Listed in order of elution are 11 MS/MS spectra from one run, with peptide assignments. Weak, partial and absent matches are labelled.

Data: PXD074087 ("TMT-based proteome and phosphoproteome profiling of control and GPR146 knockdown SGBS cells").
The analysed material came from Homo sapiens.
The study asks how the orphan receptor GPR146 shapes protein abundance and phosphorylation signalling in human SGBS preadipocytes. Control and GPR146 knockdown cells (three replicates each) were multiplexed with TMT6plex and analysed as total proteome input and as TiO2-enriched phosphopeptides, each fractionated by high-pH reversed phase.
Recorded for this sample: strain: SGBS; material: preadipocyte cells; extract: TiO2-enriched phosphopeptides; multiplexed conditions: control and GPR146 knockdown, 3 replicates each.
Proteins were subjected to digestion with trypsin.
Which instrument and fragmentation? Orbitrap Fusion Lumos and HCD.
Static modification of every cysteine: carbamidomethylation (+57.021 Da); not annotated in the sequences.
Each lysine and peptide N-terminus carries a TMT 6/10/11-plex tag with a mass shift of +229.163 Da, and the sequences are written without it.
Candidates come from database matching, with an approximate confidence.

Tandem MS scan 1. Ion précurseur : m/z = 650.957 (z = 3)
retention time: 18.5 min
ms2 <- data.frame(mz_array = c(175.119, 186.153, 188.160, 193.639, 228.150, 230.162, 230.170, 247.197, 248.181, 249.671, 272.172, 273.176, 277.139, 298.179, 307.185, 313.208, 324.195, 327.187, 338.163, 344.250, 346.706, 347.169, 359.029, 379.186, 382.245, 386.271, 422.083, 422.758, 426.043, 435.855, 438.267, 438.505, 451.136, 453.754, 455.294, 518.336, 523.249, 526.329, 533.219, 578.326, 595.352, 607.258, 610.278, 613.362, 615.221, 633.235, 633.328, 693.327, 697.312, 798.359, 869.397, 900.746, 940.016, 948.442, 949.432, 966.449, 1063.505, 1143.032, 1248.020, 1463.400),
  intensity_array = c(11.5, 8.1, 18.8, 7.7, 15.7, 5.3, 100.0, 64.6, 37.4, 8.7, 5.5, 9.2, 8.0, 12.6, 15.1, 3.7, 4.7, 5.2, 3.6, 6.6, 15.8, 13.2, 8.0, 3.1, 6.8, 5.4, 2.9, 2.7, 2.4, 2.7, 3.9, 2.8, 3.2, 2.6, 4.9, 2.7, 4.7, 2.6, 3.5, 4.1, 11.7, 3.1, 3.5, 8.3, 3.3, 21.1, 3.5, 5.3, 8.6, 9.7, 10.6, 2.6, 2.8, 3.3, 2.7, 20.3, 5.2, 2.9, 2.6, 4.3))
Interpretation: RS(+79.97)AS(+79.97)PPPATSSSSSSR
Confidence: 99%
Marked peaks:
  175.12 y1
  193.64 b1 2+
  228.15 b2-H3PO4 2+
  230.17 cleaved tag
  277.14 b2 2+
  347.17 b4-H3PO4 2+
  386.27 b1
  455.29 b2-H3PO4
  523.25 y5
  526.33 b3-H3PO4
  533.22 b7-NH3 2+
  610.28 y6
  693.33 b4-H3PO4
  697.31 y7
  798.36 y8
  869.40 y9
  948.44 y10-H2O
  966.45 y10
  1063.51 y11

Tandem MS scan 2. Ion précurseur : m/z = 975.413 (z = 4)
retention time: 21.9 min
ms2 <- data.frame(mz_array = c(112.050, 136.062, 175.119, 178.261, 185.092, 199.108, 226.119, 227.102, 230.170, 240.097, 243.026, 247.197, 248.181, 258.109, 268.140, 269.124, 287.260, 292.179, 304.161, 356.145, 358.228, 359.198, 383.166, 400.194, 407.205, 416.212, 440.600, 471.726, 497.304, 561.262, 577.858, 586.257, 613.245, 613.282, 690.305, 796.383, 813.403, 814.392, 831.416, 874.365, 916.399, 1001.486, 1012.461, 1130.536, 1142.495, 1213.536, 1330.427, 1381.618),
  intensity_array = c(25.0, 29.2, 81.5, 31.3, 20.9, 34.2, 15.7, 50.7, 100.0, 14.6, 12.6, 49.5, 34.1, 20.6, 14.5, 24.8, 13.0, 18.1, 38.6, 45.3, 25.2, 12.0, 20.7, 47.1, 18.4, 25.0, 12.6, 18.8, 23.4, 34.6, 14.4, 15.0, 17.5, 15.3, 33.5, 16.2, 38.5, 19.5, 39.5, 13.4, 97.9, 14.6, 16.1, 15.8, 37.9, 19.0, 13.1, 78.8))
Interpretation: QRSDDES(+79.97)PSTSSGSSDADQRDPAAPEPEEQEER
Confidence: 65%
Other contenders: anything else (35%)
Marked peaks:
  175.12 y1
  185.09 PS internal
  199.11 PE-CO internal
  227.10 PE internal
  230.17 cleaved tag
  240.10 EQ-H2O internal
  258.11 EQ internal
  292.18 b3-H2O 2+
  304.16 y2
  356.15 EPE internal
  358.23 b1
  400.19 DQR internal
  407.21 b5-H2O 2+
  416.21 b5 2+
  471.73 b6-H2O 2+
  497.30 b2-NH3
  561.26 y4
  613.25 PEEQE internal
  690.31 y5
  813.40 b5-H2O
  814.39 b5-NH3
  831.42 b5
  916.40 y7
  1142.50 y9
  1213.54 y10
  1381.62 y12

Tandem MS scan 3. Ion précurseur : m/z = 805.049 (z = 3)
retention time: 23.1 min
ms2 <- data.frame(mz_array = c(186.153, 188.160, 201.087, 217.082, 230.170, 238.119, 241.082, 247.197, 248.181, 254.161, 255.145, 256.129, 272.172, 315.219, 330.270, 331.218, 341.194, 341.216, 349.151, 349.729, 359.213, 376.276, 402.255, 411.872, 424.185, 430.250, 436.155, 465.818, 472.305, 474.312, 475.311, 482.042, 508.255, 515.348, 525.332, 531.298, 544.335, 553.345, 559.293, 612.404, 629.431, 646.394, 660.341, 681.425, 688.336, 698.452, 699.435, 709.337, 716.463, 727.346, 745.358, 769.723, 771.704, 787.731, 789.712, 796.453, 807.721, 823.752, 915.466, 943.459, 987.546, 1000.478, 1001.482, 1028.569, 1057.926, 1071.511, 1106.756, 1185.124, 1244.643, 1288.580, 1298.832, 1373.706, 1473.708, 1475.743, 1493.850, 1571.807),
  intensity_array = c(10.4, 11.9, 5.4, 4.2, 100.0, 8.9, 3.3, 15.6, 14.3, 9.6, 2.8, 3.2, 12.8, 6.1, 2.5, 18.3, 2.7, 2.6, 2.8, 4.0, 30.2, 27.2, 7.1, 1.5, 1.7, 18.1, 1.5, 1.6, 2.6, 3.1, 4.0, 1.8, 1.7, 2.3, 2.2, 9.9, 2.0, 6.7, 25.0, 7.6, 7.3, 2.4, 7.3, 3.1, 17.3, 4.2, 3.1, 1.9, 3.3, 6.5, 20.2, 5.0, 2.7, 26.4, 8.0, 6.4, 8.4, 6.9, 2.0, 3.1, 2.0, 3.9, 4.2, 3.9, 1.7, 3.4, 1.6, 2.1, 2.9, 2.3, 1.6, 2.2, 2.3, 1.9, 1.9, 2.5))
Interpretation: EAEEGPTGASESQDS(+79.97)PRK
Confidence: 80%
Other contenders: EAEEGPTGASES(+79.97)QDSPRK (15%)
The site of the modification is ambiguous.
Marked peaks, assuming the first:
  230.17 cleaved tag
  238.12 GPT-H2O internal
  256.13 GPT internal
  315.22 y3 2+
  331.22 a1
  349.73 y4-H3PO4 2+
  359.21 b1
  376.28 y1
  402.26 a2
  430.25 b2
  515.35 y2-NH3
  531.30 a3
  559.29 b3
  612.40 y3-NH3
  629.43 y3
  660.34 a4
  688.34 b4
  698.45 y4-H3PO4
  727.35 b5-H2O
  745.36 b5
  915.47 a7
  943.46 b7
  1000.48 b8
  1001.48 b8 M+1
  1028.57 y7-H3PO4
  1071.51 b9
  1244.64 y9-H3PO4

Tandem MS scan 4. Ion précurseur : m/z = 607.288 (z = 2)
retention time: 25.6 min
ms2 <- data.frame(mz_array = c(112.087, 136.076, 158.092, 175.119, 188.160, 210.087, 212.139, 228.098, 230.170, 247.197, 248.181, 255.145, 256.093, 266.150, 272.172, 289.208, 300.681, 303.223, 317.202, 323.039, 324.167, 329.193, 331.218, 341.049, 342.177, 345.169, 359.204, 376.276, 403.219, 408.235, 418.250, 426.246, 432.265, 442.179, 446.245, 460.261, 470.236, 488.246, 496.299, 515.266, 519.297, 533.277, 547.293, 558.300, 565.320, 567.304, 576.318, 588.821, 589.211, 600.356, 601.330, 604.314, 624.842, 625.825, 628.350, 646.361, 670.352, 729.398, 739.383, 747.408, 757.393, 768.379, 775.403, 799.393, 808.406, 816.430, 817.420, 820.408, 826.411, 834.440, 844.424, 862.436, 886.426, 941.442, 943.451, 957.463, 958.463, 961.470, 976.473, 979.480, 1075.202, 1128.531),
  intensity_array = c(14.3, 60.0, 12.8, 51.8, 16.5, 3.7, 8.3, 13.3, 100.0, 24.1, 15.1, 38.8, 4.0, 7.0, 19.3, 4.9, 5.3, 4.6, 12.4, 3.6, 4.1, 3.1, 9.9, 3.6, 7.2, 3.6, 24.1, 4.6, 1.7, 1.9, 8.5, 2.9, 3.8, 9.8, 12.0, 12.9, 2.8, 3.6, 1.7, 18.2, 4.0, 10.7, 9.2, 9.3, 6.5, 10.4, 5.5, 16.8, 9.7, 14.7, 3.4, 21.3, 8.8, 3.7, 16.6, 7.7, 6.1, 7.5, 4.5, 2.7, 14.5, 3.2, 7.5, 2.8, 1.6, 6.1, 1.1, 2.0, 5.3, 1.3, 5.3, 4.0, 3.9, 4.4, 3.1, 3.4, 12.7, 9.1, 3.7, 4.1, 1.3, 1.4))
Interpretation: SES(+79.97)LESPR
Confidence: 98%
Marked peaks:
  112.09 imm R-NH3
  158.09 y1-NH3
  175.12 y1
  230.17 cleaved tag
  255.15 y2-NH3
  272.17 y2
  289.21 a1
  317.20 b1
  342.18 y3-NH3
  359.20 y3
  418.25 a2
  446.25 b2
  470.24 y4-H2O
  488.25 y4
  515.27 b3-H3PO4
  558.30 prec-H3PO4 2+
  601.33 y5
  628.35 b4-H3PO4
  670.35 y6-H3PO4
  757.39 b5-H3PO4
  799.39 y7-H3PO4
  844.42 b6-H3PO4

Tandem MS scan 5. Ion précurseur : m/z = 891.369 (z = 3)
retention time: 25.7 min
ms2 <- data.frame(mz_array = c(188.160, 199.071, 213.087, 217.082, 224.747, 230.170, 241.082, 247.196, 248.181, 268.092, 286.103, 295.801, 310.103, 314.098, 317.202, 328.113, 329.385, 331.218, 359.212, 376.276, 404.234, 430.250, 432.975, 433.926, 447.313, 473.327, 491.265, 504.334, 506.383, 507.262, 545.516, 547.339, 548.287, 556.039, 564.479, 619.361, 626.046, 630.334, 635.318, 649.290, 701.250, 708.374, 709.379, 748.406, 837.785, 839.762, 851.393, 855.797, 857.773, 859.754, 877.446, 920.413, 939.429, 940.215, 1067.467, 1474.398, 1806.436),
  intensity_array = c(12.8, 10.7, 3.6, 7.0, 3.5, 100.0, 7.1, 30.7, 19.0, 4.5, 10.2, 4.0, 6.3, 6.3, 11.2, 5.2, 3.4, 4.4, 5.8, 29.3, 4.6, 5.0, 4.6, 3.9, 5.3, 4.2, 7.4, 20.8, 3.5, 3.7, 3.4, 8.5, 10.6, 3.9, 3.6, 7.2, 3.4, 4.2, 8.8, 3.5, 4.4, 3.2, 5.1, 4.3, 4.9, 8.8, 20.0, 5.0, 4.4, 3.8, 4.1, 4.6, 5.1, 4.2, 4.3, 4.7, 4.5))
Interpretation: SSSGSTDSEES(+79.97)TDSEEEDGAK
Confidence: 40%
Other contenders: SSSGSTDSEESTDS(+79.97)EEEDGAK (30%); SSSGSTDSEEST(+79.97)DSEEEDGAK (20%)
The site of the modification is ambiguous.
Marked peaks, assuming the first:
  230.17 cleaved tag
  317.20 b1
  376.28 y1
  404.23 b2
  447.31 y2
  491.27 b3
  504.33 y3
  548.29 b4
  619.36 y4
  635.32 b5
  748.41 y5
  851.39 b7
  877.45 y6
  920.41 b8-H2O
  1067.47 b9

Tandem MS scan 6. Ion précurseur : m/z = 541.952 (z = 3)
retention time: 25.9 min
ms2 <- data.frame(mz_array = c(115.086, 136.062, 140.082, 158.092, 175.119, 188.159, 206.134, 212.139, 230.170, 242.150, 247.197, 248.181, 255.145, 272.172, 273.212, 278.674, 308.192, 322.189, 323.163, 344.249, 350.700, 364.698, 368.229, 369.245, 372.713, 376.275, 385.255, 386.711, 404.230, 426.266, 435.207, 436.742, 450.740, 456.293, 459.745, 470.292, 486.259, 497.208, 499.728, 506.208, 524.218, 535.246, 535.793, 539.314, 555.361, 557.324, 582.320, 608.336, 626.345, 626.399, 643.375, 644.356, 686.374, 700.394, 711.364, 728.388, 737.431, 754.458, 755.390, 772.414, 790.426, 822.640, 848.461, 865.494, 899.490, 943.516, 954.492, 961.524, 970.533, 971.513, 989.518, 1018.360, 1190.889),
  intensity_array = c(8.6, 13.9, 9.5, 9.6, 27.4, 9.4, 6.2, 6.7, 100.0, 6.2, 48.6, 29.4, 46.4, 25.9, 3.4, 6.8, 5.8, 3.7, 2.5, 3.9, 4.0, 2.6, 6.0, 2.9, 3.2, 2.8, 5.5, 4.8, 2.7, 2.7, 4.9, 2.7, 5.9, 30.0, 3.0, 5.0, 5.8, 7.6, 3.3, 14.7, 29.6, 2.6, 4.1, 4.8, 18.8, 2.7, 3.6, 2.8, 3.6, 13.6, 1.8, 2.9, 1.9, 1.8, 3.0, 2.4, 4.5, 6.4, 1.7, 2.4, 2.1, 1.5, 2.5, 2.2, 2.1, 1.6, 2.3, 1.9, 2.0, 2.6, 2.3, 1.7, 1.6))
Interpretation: RTS(+79.97)SEQAVALPR
Confidence: 85%
Other contenders: RT(+79.97)SSEQAVALPR (10%)
The site of the modification is ambiguous.
Marked peaks, assuming the first:
  158.09 y1-NH3
  175.12 y1
  230.17 cleaved tag
  242.15 AVA internal
  255.15 y2-NH3
  272.17 y2
  278.67 b3-H3PO4 2+
  322.19 b4-H3PO4 2+
  368.23 y3-NH3
  385.26 y3
  386.71 b5-H3PO4 2+
  450.74 b6-H3PO4 2+
  456.29 y4
  470.29 b2-NH3
  486.26 b7-H3PO4 2+
  499.73 b6 2+
  535.25 b7 2+
  535.79 b8-H3PO4 2+
  555.36 y5
  626.40 y6
  643.38 b4-H3PO4
  737.43 y7-NH3
  754.46 y7
  772.41 b5-H3PO4
  865.49 y8-H2O
  970.53 y9
  971.51 b7-H3PO4

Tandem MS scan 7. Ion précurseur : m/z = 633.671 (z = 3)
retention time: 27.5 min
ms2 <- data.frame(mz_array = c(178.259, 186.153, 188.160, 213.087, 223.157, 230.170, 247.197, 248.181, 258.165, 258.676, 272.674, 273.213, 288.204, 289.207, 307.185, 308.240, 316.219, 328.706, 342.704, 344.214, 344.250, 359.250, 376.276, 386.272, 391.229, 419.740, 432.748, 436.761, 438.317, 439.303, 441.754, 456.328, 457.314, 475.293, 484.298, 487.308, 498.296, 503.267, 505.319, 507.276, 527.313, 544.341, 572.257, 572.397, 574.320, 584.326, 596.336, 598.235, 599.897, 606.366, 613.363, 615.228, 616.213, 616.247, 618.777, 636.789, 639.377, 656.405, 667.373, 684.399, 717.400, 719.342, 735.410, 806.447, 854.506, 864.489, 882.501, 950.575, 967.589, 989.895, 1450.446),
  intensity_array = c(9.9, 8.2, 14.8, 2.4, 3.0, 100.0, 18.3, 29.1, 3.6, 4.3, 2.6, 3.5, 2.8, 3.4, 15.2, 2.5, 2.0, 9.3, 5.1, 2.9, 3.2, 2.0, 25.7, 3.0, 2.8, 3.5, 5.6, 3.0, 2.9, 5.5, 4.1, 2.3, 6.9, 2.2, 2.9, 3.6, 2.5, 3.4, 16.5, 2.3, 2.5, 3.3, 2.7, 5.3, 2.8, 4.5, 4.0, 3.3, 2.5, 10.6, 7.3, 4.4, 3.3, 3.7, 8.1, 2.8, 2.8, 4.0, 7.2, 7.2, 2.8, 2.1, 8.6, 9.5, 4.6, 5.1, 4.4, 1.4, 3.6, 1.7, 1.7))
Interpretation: RSAS(+79.97)APTLAETEK
Confidence: 99%
Marked peaks:
  230.17 cleaved tag
  272.67 b3 2+
  307.19 b4-H3PO4 2+
  342.70 b5-H3PO4 2+
  359.25 y1-NH3
  376.28 y1
  386.27 b1
  391.23 b6-H3PO4 2+
  441.75 b7-H3PO4 2+
  487.31 y2-H2O
  498.30 b8-H3PO4 2+
  505.32 y2
  527.31 b3-NH3
  544.34 b3
  606.37 y3
  613.36 b4-H3PO4
  684.40 b5-H3PO4
  717.40 y4-H2O
  735.41 y4
  806.45 y5
  882.50 b7-H3PO4

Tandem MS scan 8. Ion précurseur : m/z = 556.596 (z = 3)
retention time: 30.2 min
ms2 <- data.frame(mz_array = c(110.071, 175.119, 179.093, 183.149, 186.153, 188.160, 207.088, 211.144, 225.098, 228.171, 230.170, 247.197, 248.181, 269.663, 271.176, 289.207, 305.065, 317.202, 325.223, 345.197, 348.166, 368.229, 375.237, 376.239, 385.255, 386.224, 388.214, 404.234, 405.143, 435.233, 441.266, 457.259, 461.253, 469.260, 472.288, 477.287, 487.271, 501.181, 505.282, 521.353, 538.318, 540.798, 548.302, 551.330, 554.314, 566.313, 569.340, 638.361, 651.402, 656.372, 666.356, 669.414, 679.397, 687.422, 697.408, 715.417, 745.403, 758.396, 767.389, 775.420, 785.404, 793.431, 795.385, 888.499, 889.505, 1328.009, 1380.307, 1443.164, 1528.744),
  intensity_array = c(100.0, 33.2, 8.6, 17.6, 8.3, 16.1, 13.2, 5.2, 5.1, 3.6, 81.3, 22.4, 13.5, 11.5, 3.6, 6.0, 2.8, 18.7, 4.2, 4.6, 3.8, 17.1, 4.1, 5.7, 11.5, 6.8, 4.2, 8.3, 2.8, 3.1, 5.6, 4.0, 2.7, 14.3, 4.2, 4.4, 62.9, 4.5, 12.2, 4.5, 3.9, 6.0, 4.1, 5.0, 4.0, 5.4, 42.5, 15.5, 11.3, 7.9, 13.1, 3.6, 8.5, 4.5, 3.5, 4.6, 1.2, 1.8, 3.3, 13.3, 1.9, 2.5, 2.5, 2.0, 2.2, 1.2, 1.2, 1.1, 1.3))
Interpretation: SST(+79.97)PLHS(+79.97)PSPIR
Confidence: 98%
Marked peaks:
  110.07 imm H
  175.12 y1
  183.15 PL-CO internal
  211.14 PL internal
  230.17 cleaved tag
  271.18 y2-NH3
  289.21 a1
  305.07 HS(+79.97) internal
  317.20 b1
  368.23 y3-NH3
  376.24 a2
  385.26 y3
  386.22 b2-H2O
  388.21 y7-H3PO4 2+
  404.23 b2
  472.29 y4
  487.27 b3-H3PO4
  551.33 y5-H2O
  569.34 y5
  638.36 y6-H3PO4
  697.41 b5-H3PO4
  767.39 a5
  775.42 y7-H3PO4
  795.39 b5
  888.50 y8-H3PO4
  889.51 y8-H3PO4 M+1

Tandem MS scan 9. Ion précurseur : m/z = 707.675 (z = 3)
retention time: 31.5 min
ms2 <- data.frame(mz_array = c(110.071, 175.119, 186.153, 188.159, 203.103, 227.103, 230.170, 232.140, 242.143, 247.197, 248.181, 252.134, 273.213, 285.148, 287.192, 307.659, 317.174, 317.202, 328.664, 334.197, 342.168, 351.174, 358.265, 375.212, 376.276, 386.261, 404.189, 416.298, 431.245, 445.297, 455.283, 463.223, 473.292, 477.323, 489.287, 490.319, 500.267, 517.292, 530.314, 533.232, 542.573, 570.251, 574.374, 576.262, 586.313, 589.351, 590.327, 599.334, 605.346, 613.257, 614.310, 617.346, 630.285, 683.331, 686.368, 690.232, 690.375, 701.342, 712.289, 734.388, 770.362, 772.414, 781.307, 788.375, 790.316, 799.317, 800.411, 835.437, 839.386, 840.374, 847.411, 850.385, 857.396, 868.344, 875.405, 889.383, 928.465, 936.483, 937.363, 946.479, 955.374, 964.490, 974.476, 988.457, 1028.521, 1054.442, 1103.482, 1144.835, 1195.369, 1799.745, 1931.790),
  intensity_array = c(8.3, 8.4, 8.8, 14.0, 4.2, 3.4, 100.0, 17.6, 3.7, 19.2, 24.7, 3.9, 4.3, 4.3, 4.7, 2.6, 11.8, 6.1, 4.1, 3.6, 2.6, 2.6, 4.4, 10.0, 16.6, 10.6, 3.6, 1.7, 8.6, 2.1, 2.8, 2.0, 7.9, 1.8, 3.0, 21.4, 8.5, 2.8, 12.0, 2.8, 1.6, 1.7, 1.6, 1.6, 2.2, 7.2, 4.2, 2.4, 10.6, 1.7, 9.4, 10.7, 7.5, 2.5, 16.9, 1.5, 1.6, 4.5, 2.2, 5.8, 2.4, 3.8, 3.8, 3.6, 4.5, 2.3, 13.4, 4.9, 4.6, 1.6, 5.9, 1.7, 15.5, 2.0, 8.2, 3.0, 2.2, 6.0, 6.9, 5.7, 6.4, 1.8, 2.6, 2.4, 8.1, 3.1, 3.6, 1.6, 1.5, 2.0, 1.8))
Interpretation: SNS(+79.97)NSSSVITTEDNK
Confidence: 99%
Marked peaks:
  230.17 cleaved tag
  317.20 b1
  358.27 y1-H2O
  376.28 y1
  431.25 b2
  473.29 y2-NH3
  490.32 y2
  500.27 b3-H3PO4
  570.25 a3
  605.35 y3
  614.31 b4-H3PO4
  701.34 b5-H3PO4
  712.29 b4
  734.39 y4
  781.31 b5-H2O
  788.38 b6-H3PO4
  799.32 b5
  835.44 y5
  868.34 b6-H2O
  875.41 b7-H3PO4
  936.48 y6
  955.37 b7-H2O
  974.48 b8-H3PO4
  1054.44 b8-H2O

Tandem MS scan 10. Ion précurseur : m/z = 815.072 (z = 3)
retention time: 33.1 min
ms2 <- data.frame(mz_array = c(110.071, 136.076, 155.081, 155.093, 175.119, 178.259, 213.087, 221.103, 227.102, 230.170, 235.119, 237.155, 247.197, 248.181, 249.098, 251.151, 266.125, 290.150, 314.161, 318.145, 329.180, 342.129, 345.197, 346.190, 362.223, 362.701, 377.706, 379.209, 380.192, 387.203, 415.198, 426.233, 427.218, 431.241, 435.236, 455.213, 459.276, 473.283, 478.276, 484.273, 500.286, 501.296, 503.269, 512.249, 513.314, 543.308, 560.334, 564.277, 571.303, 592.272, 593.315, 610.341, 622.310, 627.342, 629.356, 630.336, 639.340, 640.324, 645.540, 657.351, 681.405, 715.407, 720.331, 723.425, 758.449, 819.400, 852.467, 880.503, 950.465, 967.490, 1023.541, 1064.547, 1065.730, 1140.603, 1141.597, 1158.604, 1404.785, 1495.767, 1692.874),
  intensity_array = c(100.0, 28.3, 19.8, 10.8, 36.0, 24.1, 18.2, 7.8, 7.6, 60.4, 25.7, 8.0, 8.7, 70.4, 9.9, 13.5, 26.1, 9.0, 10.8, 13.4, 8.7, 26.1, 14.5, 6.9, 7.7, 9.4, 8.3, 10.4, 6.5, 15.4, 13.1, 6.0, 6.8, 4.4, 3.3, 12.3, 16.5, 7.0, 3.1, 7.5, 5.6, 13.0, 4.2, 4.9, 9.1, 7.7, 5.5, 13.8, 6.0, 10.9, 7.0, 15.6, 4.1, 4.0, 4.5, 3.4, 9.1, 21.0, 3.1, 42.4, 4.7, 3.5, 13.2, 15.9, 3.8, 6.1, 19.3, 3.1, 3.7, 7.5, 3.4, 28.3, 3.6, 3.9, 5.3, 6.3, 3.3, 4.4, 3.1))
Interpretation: DRSS(+79.97)PPPGYIPDELHQVAR
Confidence: 95%
Marked peaks:
  110.07 imm H
  136.08 imm Y
  175.12 y1
  230.17 cleaved tag
  251.15 b2 2+
  318.15 PGY internal
  329.18 b4-H3PO4 2+
  342.13 PDE internal
  345.20 b1
  377.71 b5-H3PO4 2+
  379.21 LHQ internal
  380.19 ELH internal
  415.20 PPGY internal
  426.23 b6-H3PO4 2+
  455.21 IPDE internal
  473.28 y4
  478.28 LHQV internal
  484.27 b2-NH3
  501.30 b2
  503.27 b8-H3PO4 2+
  512.25 PPPGY internal
  560.33 a3
  571.30 b3-NH3
  592.27 PDELH internal
  593.32 y5-NH3
  610.34 y5
  657.35 b4-H3PO4
  720.33 PDELHQ internal
  723.43 y6
  852.47 y7
  950.47 y8-NH3
  967.49 y8
  1064.55 y9

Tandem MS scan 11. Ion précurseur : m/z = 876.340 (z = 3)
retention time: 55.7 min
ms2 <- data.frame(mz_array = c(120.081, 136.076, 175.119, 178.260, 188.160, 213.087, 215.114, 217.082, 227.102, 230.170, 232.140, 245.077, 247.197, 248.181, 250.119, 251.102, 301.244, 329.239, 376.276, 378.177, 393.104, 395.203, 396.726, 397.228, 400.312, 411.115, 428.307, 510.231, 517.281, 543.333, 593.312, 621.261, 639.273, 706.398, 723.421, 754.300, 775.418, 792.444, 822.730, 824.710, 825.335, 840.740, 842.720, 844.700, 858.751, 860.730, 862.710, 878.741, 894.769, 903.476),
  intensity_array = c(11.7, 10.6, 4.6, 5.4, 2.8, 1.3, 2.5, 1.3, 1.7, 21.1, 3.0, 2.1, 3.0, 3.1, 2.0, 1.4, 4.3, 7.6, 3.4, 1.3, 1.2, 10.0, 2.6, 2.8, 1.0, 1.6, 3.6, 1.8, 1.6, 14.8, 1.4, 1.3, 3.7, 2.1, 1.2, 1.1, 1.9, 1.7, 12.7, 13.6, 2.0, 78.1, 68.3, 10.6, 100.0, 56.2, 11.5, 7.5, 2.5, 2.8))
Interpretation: VVDYS(+79.97)QFQES(+79.97)DDADEDYGR
Confidence: 99%
Marked peaks:
  120.08 imm F
  136.08 imm Y
  175.12 y1
  215.11 y2-NH3
  230.17 cleaved tag
  232.14 y2
  301.24 a1
  329.24 b1
  378.18 y3-NH3
  395.20 y3
  400.31 a2
  428.31 b2
  510.23 y4
  543.33 b3
  621.26 y5-H2O
  639.27 y5
  706.40 b4
  754.30 y6
  775.42 b5-H3PO4
  825.34 y7
  903.48 b6-H3PO4